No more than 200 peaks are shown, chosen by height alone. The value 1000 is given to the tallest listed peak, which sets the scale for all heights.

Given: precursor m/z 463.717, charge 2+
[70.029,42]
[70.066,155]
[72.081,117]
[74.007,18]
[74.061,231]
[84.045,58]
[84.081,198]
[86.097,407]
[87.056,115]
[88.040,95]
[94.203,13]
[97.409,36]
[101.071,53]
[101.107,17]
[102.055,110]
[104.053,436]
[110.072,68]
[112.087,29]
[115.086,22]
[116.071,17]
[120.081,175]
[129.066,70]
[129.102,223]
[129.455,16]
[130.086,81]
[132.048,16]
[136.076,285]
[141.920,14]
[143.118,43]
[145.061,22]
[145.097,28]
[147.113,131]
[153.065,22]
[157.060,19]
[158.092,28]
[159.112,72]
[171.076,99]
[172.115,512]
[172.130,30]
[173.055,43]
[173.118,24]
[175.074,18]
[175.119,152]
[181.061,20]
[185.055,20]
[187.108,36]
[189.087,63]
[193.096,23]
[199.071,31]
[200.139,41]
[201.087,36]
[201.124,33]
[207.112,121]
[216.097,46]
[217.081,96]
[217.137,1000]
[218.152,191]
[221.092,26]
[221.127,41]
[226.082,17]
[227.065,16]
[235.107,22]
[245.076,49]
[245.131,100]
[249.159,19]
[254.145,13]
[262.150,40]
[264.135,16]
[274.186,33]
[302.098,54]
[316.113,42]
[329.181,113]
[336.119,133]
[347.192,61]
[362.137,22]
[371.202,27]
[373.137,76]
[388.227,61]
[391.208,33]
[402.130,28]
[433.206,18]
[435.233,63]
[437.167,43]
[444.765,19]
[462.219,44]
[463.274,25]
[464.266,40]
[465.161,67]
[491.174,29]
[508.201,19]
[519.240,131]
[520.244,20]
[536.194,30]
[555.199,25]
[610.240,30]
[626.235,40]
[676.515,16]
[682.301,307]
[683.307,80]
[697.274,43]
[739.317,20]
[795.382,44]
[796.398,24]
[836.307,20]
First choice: MIYGDEAK (confidence 0.99)
Explained intensity: 58%; Cleavages seen: 6 of 7; Measured neutral mass: 925.419 Da
Explained peaks:
y1	147.113
y2	218.152
y3	347.192
y5	519.240
y6	682.301
y7	795.382
b2	245.131
y1-H2O	129.102
y1-NH3	130.086
y2-H2O	200.139
y2-NH3	201.124
y3-H2O	329.181
a2	217.137
internal GD-CO	145.061
internal GD	173.055
internal YG-CO	193.096
internal EA	201.087
internal DE-CO	217.081
internal YG	221.092
internal DE-H2O	227.065
internal DE	245.076
internal GDE	302.098
internal DEA	316.113
internal YGD	336.119
internal GDEA	373.137
internal YGDE	465.161
E-H2O immonium	84.045
K-NH3 immonium	84.081
L/I immonium	86.097
D immonium	88.040
K immonium	101.107
E immonium	102.055
M immonium	104.053
Y immonium	136.076
y5 M+1	520.244
y6 M+1	683.307

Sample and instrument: Proteolytic enzyme: trypsin. Instrument and fragmentation method: Q Exactive, HCD.